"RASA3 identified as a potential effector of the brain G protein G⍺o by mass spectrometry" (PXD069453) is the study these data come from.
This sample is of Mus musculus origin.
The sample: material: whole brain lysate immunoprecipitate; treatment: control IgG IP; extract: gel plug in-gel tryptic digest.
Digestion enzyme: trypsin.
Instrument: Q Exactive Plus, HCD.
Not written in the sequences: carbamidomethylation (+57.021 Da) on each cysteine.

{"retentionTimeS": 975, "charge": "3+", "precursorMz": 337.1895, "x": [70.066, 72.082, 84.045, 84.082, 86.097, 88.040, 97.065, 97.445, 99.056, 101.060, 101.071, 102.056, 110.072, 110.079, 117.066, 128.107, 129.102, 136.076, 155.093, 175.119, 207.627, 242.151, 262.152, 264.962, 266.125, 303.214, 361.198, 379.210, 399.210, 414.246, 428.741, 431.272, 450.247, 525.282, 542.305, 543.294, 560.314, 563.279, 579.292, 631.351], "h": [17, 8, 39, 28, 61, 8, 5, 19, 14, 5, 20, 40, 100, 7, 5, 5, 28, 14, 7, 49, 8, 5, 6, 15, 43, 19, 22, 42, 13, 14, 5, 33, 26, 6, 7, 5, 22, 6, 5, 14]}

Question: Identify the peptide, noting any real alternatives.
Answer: HQLAEQKR 99%

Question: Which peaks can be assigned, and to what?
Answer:
| m/z | ion |
|---|---|
| 84.045 | imm E-H2O |
| 84.082 | imm K-NH3 |
| 86.097 | imm L/I |
| 101.071 | imm Q |
| 102.056 | imm E |
| 110.072 | imm H |
| 175.119 | y1 |
| 207.627 | y3-NH3^2 |
| 242.151 | QL internal |
| 266.125 | b2 |
| 303.214 | y2 |
| 361.198 | b3-H2O |
| 379.210 | b3 |
| 414.246 | y3-NH3 |
| 431.272 | y3 |
| 450.247 | b4 |
| 542.305 | y4-H2O |
| 543.294 | y4-NH3 |
| 560.314 | y4 |
| 579.292 | b5 |
| 631.351 | y5 |